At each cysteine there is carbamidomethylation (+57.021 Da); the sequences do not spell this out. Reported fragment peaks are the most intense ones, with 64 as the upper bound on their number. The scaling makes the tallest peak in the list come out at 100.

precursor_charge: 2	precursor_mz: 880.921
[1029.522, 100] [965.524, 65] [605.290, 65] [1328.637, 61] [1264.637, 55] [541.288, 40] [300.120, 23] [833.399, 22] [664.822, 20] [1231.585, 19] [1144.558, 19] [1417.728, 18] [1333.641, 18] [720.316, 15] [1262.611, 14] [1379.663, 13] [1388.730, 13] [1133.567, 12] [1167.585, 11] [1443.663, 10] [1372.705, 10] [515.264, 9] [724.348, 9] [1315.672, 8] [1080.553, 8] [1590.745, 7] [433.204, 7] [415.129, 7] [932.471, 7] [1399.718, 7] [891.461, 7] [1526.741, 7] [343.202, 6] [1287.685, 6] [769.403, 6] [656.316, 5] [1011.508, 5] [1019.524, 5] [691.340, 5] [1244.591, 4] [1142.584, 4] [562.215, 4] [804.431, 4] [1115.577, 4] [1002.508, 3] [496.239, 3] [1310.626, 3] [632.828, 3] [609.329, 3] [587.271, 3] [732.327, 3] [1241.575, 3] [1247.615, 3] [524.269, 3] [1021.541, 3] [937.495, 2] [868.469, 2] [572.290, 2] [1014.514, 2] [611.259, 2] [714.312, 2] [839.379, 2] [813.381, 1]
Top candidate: AVFDPSDPVLDPM[+15.9949]WR (prob. 0.65) / AVFDPSDPVLDPMW[+15.9949]R (prob. 0.30) / AVFDPSDPVLDP[+15.9949]MWR (prob. 0.05)
From protein: Photosystem II CP47 reaction center protein (psbB, P56777)
Species: Arabidopsis thaliana
Observed mass: 1759.827 Da
Assignments (best match): 1029.522 = y8; 965.524 = y8-CH4SO; 605.290 = y4; 1328.637 = y11; 1264.637 = y11-CH4SO; 541.288 = y4-CH4SO; 300.120 = internal DPS; 833.399 = y6; 664.822 = y11^2+; 1231.585 = y10; 1144.558 = y9; 720.316 = y5; 1379.663 = y12-CH4SO; 1167.585 = y10-CH4SO; 1443.663 = y12; 515.264 = y8^2+; 1080.553 = y9-CH4SO; 1590.745 = y13; 932.471 = y7; 1526.741 = y13-CH4SO; 769.403 = y6-CH4SO; 656.316 = y5-CH4SO; 1011.508 = y8-H2O; 496.239 = internal PSDPV; 1310.626 = y11-H2O; 609.329 = internal PSDPVL; 732.327 = b7; 868.469 = y7-CH4SO; 714.312 = b7-H2O

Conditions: Sample organism: Arabidopsis thaliana. Sample conditions: strain: Col-0; time: 2.5 weeks growth; medium: soil, 16 hour photoperiod. For digestion, trypsin was used. The peptides were measured on Q Exactive.